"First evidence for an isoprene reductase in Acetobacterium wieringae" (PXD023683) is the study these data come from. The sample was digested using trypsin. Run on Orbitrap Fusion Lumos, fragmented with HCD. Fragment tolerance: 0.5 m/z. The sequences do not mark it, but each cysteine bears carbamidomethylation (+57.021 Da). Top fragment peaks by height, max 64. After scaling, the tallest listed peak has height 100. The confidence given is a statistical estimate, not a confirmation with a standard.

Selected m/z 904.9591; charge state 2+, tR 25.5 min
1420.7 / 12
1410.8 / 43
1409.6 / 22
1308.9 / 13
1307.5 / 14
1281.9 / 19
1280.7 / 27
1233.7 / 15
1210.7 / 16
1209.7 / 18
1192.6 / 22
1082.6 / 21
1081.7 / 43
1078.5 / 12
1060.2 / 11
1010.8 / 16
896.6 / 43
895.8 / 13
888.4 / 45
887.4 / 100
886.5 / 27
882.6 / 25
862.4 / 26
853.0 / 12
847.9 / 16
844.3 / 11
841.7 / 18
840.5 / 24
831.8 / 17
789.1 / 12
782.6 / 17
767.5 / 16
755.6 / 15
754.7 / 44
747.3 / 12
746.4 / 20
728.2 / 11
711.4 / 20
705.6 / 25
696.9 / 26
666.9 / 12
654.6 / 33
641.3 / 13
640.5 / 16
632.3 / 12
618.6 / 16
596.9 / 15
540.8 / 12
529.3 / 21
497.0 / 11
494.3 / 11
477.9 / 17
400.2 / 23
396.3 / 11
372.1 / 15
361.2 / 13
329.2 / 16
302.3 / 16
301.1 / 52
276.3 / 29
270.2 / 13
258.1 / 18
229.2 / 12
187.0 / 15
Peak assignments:
mz,ion
301.1,b3
754.7,y13²⁺
1081.7,y9
654.6,b12²⁺
276.3,y2
1280.7,y11
882.6,y7
705.6,y12²⁺
400.2,b4
1409.6,y12
1192.6,b11
529.3,b5
1082.6,y9 iso1
711.4,b7-NH3
1281.9,y11 iso1
1209.7,y10
767.5,b14²⁺
1210.7,y10 iso1
187.0,b2
1307.5,b12
1420.7,b13
728.2,b7
Potential peptides: {"DANVEAQAQKHDIIEK": "very high"}
Mods: none
Molecular formula: C76H125N23O28
Calculated monoisotopic mass: 1807.9064 Da
Error: -1.5 ppm
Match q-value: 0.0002
Order not shown by the fragments: D1-A2, A8-Q9, K10-H11, E15-K16